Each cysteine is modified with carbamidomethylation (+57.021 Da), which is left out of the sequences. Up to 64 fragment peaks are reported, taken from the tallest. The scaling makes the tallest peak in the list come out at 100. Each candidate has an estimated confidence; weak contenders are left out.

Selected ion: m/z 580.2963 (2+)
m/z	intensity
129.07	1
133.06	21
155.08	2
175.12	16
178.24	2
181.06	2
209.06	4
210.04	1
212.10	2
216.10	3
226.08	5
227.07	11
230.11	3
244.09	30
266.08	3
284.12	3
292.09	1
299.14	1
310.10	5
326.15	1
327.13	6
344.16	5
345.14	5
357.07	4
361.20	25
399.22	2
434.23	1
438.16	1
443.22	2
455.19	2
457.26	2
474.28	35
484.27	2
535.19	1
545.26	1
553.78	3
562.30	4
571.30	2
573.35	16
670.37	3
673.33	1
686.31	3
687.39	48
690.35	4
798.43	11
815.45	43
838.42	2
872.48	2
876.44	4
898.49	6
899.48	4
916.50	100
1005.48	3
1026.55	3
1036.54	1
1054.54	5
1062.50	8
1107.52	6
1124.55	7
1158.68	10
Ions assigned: y1 +R = 175.12; y2 +W = 361.20; y3 +L = 474.28; y4 +V = 573.35; y5 +N = 687.39; y6 +Q = 815.45; y7 +T = 916.50; b2 +DQ = 244.09; b3 +T = 345.14; b6 +QNV = 686.31; y3-NH3 = 457.26; y5-NH3 = 670.37; y6-NH3 = 798.43; y7-H2O = 898.49; y7-NH3 = 899.48; y8-H2O = 1026.55; b2-H2O = 226.08; b2-NH3 = 227.07; b3-H2O = 327.13; b4-H2O = 455.19; a2 = 216.10; parent-H2O++ = 571.30; int QT-H2O = 212.10; int QT = 230.11; int TQNV = 443.22
Peptide matches:
- DQTQNVLWR	very strong
Mods: none; Formula: C50H78N16O16; Calculated mass: 1158.5782 Da; Matched intensity: 76%; Backbone bonds with an ion: 7 of 8; Measured neutral mass: 1158.578 Da

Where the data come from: The study's record names Spodoptera frugiperda and Trichoplusia ni. Conditions of this sample: strain: High Five; material: cells; extract: tryptic peptides, high pH reversed-phase prefractionated; method: MaxQuant Andromeda peak list, HCD FTMS. Enzyme used for proteolysis: trypsin. Peaks come from MaxQuant's processed lists, in which most multiply charged fragments are given as 1+.